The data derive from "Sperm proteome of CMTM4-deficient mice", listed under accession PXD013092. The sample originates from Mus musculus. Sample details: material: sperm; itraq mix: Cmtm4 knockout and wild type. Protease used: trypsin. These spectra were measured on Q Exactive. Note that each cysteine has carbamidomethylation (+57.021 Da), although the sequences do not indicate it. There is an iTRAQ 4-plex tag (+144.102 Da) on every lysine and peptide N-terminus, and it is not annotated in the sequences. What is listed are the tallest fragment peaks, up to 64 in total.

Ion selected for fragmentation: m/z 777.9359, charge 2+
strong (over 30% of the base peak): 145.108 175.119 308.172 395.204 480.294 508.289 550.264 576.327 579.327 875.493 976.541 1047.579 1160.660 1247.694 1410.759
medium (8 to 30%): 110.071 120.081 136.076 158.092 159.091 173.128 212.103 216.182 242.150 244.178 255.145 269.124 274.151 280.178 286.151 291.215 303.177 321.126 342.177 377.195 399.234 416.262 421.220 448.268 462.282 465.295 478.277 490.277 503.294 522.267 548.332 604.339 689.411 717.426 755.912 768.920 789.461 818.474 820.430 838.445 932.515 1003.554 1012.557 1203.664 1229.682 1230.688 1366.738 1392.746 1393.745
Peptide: YSLATGTITSLQR
How sure: firm, 99%
Could also be: none close
Mods: only the fixed ones
Calculated monoisotopic mass: 1553.8535 Da
Mass error: +2.4 ppm
Intensity explained: 63%
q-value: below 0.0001
Residues whose order the peaks leave open: none
Ions assigned:
| m/z | ion |
|---|---|
| 175.119 | y1+ |
| 145.108 | cleaved tag |
| 1047.579 | y10+ |
| 1247.694 | y12+ |
| 976.541 | y9+ |
| 508.289 | b3+ |
| 875.493 | y8+ |
| 395.204 | b2+ |
| 308.172 | b1+ |
| 579.327 | b4+ |
| 480.294 | a3+ |
| 1160.660 | y11+ |
| 490.277 | b3-H2O+ |
| 280.178 | a1+ |
| 286.151 | y2-NH3+ |
| 158.092 | y1-NH3+ |
| 377.195 | b2-H2O+ |
| 604.339 | y5+ |
| 820.430 | b7-H2O+ |
| 503.294 | y4+ |
| 717.426 | y6+ |
| 818.474 | y7+ |
| 1230.688 | y12-H2O+ M+1 |
| 136.076 | immonium Y |
| 1229.682 | y12-H2O+ |
| 399.234 | y3-NH3+ |
| 303.177 | y2+ |
| 416.262 | y3+ |
| 242.150 | internal LQ |
| 838.445 | b7+ |